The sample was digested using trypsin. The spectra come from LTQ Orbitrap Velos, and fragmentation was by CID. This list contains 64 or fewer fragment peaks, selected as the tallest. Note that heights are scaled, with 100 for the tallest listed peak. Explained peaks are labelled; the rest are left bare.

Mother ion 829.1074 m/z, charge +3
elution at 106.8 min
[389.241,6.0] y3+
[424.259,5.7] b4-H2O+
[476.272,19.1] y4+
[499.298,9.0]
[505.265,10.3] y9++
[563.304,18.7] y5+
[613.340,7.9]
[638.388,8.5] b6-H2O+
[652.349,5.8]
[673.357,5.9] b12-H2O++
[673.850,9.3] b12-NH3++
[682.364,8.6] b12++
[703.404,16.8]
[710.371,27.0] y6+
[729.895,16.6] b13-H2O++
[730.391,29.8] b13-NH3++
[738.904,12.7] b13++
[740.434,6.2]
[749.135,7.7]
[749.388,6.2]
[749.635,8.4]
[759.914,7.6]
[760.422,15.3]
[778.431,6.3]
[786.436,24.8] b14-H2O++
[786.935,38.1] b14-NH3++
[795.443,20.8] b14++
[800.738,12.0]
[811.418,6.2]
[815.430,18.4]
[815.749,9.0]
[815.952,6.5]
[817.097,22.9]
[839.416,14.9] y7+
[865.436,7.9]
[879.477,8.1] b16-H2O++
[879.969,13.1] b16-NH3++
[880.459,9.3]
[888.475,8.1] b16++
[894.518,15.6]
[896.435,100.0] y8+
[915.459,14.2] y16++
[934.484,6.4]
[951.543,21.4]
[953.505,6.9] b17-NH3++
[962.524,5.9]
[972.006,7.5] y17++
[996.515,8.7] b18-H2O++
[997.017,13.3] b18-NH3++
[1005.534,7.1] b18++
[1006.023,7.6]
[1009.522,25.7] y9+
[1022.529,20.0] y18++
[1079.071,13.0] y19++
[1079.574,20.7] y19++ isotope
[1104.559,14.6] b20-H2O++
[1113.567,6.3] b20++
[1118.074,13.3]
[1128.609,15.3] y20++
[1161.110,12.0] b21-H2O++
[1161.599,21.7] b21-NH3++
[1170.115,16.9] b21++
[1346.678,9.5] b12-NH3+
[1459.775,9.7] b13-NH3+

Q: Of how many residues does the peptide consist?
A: 22 residues in total.

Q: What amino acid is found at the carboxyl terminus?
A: Lysine, written K.

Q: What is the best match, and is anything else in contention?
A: QTVITLTSFDKELLGQ(deam)FSSEIK
Certainty: 0.99
Alternatives: none in contention